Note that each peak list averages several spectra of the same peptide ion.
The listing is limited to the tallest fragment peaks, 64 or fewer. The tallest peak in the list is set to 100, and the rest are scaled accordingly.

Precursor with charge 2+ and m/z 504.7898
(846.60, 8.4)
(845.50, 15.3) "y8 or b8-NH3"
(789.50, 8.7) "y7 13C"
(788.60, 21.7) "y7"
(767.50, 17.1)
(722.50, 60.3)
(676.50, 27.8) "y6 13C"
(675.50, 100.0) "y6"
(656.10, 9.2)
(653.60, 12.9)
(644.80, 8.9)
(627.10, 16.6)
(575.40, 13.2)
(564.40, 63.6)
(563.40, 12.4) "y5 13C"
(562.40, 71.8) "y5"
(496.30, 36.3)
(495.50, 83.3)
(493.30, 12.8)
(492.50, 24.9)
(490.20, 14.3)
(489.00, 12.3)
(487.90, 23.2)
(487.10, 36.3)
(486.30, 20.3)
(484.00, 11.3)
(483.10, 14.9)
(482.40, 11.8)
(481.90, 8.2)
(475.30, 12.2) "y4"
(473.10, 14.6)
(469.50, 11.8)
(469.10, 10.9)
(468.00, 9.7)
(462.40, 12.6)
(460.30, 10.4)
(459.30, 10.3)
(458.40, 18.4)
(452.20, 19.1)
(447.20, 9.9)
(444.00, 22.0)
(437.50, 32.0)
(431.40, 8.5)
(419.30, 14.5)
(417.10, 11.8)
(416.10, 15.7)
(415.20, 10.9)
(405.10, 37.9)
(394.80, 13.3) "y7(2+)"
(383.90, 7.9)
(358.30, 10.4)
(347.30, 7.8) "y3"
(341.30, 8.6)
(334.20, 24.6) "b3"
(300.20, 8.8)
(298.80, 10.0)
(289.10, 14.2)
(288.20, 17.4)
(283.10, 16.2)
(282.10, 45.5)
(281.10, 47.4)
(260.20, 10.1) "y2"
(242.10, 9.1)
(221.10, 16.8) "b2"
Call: YGILSQSLK
Posterior probability: 0.99
Next best: nothing close
Modifications: none | From protein: Myosin type-2 heavy chain 2 (myo3, O14157) | Protein positions: 713-721

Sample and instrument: Biological source: Schizosaccharomyces pombe. The technique used to fragment the peptides was CID. Fragment masses are of low resolution, good to about 0.5 m/z.